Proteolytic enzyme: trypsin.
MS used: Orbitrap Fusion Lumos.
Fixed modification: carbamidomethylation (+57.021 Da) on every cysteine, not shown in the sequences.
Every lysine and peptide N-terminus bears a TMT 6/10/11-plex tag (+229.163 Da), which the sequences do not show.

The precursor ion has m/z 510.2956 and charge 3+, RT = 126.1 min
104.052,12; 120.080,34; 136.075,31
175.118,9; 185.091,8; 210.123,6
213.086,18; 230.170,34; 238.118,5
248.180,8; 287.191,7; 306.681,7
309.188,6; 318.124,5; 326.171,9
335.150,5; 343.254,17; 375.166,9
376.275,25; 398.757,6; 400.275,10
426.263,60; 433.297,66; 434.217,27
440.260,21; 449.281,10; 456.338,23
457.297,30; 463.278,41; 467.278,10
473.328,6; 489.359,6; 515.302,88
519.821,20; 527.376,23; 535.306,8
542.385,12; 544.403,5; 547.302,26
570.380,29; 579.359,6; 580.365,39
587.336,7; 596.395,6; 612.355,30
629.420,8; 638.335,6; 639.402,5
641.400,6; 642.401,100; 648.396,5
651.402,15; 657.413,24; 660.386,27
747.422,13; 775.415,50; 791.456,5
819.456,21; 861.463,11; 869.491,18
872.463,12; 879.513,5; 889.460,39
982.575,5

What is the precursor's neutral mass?
That works out to 1527.865 Da: (m/z − 1.00728) × 3.

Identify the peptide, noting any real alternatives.
- GLGLSPDLIVCR, 0.99

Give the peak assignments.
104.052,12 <?>; 120.080,34 <?>; 136.075,31 <?>
175.118,9 <y_1>; 185.091,8 <?>; 210.123,6 <?>
213.086,18 <?>; 230.170,34 <tag ion>; 238.118,5 <?>
248.180,8 <?>; 287.191,7 <b_1>; 306.681,7 <?>
309.188,6 <?>; 318.124,5 <y_2-NH3>; 326.171,9 <PDL internal>
335.150,5 <y_2>; 343.254,17 <?>; 375.166,9 <?>
376.275,25 <?>; 398.757,6 <?>; 400.275,10 <b_2>
426.263,60 <?>; 433.297,66 <?>; 434.217,27 <y_3>
440.260,21 <?>; 449.281,10 <?>; 456.338,23 <?>
457.297,30 <b_3>; 463.278,41 <?>; 467.278,10 <?>
473.328,6 <?>; 489.359,6 <?>; 515.302,88 <?>
519.821,20 <?>; 527.376,23 <?>; 535.306,8 <?>
542.385,12 <a_4>; 544.403,5 <?>; 547.302,26 <y_4>
570.380,29 <b_4>; 579.359,6 <?>; 580.365,39 <?>
587.336,7 <?>; 596.395,6 <?>; 612.355,30 <?>
629.420,8 <a_5>; 638.335,6 <?>; 639.402,5 <b_5-H2O>
641.400,6 <?>; 642.401,100 <?>; 648.396,5 <?>
651.402,15 <?>; 657.413,24 <b_5>; 660.386,27 <y_5>
747.422,13 <?>; 775.415,50 <y_6>; 791.456,5 <?>
819.456,21 <?>; 861.463,11 <?>; 869.491,18 <b_7>
872.463,12 <y_7>; 879.513,5 <?>; 889.460,39 <?>
982.575,5 <b_8>